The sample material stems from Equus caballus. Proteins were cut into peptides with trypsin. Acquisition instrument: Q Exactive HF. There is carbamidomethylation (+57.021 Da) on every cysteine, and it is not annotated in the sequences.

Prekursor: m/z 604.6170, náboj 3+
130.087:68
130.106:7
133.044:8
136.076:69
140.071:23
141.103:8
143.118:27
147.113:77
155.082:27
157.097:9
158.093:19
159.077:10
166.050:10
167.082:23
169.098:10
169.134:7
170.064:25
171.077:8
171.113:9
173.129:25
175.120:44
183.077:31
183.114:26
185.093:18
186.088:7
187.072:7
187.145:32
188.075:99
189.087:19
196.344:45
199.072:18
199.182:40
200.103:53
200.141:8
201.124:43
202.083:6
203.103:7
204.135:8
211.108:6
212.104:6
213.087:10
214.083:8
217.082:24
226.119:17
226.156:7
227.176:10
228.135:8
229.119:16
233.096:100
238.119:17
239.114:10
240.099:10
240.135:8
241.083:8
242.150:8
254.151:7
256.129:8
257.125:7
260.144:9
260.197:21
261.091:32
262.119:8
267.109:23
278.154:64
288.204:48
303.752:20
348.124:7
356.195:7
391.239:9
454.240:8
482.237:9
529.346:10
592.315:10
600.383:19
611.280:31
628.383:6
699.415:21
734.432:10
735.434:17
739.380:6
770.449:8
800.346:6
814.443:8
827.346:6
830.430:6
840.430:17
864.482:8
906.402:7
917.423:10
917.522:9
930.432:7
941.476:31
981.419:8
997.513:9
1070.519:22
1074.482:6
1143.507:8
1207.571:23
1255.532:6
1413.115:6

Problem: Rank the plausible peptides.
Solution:
1) MESSGIHETTFNSIMK, 0.99

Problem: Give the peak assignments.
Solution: 130.087 y_1-NH3, 147.113 y_1, 233.096 a_2, 260.144 y_2-H2O, 261.091 b_2, 278.154 y_2, 348.124 b_3, 391.239 y_3, 592.315 y_5, 739.380 y_6, 840.430 y_7, 941.476 y_8, 1070.519 y_9, 1207.571 y_10

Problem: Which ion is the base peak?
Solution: Ion a_2 is the peak at m/z 233.096: the first 2 residues (ME), charge 1+, minus CO.

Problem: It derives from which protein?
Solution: Actin, cytoplasmic 1 (A0A9L0S0G6), residues 190 to 205; it is shared, with other genes numbering 1.

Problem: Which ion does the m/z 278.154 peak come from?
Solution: Identity of m/z 278.154: y_2 - the last 2 residues (MK), charge 1+.

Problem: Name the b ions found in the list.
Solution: b2 and b3.